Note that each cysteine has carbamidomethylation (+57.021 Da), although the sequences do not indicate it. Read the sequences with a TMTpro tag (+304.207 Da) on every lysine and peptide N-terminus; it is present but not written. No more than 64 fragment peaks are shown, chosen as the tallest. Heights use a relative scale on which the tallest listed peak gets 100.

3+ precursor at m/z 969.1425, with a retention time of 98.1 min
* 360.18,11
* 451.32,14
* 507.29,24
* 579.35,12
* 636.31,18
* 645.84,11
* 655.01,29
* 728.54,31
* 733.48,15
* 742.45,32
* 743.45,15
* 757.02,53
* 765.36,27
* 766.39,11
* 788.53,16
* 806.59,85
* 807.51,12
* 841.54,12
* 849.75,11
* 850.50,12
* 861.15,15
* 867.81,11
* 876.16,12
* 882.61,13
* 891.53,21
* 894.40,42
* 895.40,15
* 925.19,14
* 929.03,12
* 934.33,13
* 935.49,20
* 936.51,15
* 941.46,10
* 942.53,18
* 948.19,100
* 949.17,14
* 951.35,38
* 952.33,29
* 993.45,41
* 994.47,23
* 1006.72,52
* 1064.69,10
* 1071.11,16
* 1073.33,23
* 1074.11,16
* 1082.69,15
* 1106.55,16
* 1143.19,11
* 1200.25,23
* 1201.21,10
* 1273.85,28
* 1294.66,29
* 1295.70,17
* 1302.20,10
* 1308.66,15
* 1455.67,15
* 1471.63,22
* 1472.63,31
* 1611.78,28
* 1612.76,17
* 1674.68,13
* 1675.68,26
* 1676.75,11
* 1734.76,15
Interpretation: LLEEM[Oxidation]DQEFGVSTLVEEEFGQR (0.99)
Precursor error: +1.1 ppm; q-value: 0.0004; From protein: U4/U6.U5 tri-snRNP-associated protein 1 (SART1, O43290); Location: 223-244; Organism: Homo sapiens; Precursor neutral mass: 2904.406 Da; Order not shown by the fragments: L1-E8, S12-T13, Q21-R22
What each peak is:
  360.18 y3
  507.29 y4
  636.31 y5
  655.01 b8^2+
  728.54 b9^2+
  757.02 b10^2+
  765.36 y6
  766.39 y6 M+1
  806.59 b11^2+
  891.53 b13-H2O^2+
  894.40 y7
  895.40 y7 M+1
  948.19 b14-H2O^2+
  993.45 y8
  994.47 y8 M+1
  1006.72 b15^2+
  1071.11 b16^2+
  1106.55 y9
  1200.25 b18^2+
  1273.85 b19^2+
  1294.66 y11
  1295.70 y11 M+1
  1302.20 b20^2+
  1308.66 b8
  1455.67 b9
  1611.78 b11
  1612.76 b11 M+1

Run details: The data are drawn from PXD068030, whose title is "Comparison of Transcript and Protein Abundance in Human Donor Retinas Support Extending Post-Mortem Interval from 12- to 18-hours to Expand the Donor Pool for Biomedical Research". Organism of origin: Homo sapiens. Conditions of this sample: material: retina (macular punch inferior to fovea); mixed in multiplex: post-mortem interval 12 h and 18 h, 7 donors; fraction: high pH fraction 20% acetonitrile. Protease: trypsin. Instrument used: Orbitrap Eclipse. Fragmentation used: CID. Fragment masses are of low resolution, good to about 0.5 m/z.